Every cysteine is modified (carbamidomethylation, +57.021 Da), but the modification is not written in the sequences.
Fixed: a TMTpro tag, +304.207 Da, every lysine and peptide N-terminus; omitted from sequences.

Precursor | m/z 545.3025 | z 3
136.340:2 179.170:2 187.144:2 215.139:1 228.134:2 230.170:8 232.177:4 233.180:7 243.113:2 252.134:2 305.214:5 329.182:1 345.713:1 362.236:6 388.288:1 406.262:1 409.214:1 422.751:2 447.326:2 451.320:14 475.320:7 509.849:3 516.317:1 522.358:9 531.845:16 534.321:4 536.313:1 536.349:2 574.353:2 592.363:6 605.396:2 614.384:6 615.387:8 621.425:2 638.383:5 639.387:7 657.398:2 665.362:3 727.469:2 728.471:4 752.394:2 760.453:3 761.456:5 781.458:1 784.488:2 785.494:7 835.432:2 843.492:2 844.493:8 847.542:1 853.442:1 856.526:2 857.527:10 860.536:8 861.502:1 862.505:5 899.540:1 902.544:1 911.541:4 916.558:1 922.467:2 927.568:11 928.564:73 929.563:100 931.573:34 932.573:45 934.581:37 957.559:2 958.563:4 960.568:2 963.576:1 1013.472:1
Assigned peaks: y1 (451.320); y2 (522.358); whole tag (305.214); b2 (534.321); b3 (665.362); y3 (621.425); b4 (752.394); b5-H2O (835.432); y4 (781.458); b6 (1013.472); b5 (853.442); b1 (406.262)
Leading candidate: TQMSTCVAK
Certainty: strong, 90%
Mods: only the fixed ones; Monoisotopic mass: 1632.8824 Da; Explained intensity: 8%; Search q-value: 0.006; Source protein: Cytoskeleton-associated protein 5 (Ckap5, A2AGT5); Residues: 1198-1206; Protein's organism: Mus musculus; Order taken from the database: none

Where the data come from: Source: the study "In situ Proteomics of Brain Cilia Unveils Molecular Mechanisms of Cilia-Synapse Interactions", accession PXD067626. Taxon: Mus musculus. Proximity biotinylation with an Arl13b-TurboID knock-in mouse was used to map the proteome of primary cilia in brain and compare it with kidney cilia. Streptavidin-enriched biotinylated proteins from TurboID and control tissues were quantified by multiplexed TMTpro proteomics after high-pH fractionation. Conditions of this sample: extract: streptavidin-enriched biotinylated proteins; fraction: fraction 8. Digested with trypsin. How were the ions fragmented? By HCD.